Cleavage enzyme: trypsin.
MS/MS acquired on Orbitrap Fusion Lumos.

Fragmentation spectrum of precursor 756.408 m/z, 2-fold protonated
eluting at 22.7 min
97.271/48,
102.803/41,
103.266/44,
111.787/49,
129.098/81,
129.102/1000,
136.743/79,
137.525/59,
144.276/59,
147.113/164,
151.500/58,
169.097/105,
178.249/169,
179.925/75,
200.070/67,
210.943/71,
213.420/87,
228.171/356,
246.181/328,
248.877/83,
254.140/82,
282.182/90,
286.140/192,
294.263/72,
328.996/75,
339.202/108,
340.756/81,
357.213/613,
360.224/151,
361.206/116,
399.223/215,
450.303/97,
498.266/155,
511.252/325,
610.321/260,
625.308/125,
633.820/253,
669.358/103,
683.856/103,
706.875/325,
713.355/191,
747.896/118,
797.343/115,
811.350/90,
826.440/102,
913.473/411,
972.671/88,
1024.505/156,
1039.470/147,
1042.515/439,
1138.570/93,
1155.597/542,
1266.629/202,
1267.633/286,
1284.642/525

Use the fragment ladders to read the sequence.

Neutral mass 1510.801 Da (precursor m/z 756.408, 2+).

y series from the C-terminal end, starting value H2O + H+ (19.018):
y1 147.113: +128.095 = K
y2 246.181: +99.068 = V
y3 361.206: +115.025 = D
y4 498.266: +137.060 = H
y6 713.355: +215.089 = maybe N + T, or Q + S; order not shown
y7 826.440: +113.085 = L/I
y8 913.473: +87.033 = S
y9 1042.515: +129.042 = E
y10 1155.597: +113.082 = L/I
y11 1284.642: +129.045 = E
From the final y ion to the full peptide (MH+): 227.17 = maybe K + V; order not shown

Starting from a proton (1.007), the b series reads from the N-terminus:
b2 228.171: +227.164 = maybe K + V; order not shown
b3 357.213: +129.042 = E
b 1266.629: +909.416 = a gap (residues unknown)
The whole peptide (MH+ - H2O) lies 227.17 above the last b ion, matching maybe K + V; order not shown

Combined: <227.164>ELESL<215.089>HDVK. These steps give only the mass of each gap. Read L as L or I.

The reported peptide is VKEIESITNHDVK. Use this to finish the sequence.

VK accounts for the 227.164 gap (calc. 227.163).
TN accounts for the 215.089 gap (calc. 215.091).
Its calculated mass is 1510.799 Da, and the precursor gives 1510.801.

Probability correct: 99%
Fragment matches: [(147.11, "y1"), (246.18, "y2"), (361.21, "y3"), (498.27, "y4"), (713.36, "y6"), (826.44, "y7"), (913.47, "y8"), (1042.52, "y9"), (1155.60, "y10"), (1284.64, "y11"), (706.88, "y12^2"), (228.17, "b2"), (357.21, "b3"), (1266.63, "b11"), (633.82, "b11^2"), (129.10, "y1-H2O"), (1024.51, "y9-H2O"), (1138.57, "y10-NH3"), (339.20, "b3-H2O"), (625.31, "b11-NH3^2"), (747.90, "precursor-NH3^2"), (1267.63, "b11 M+1")]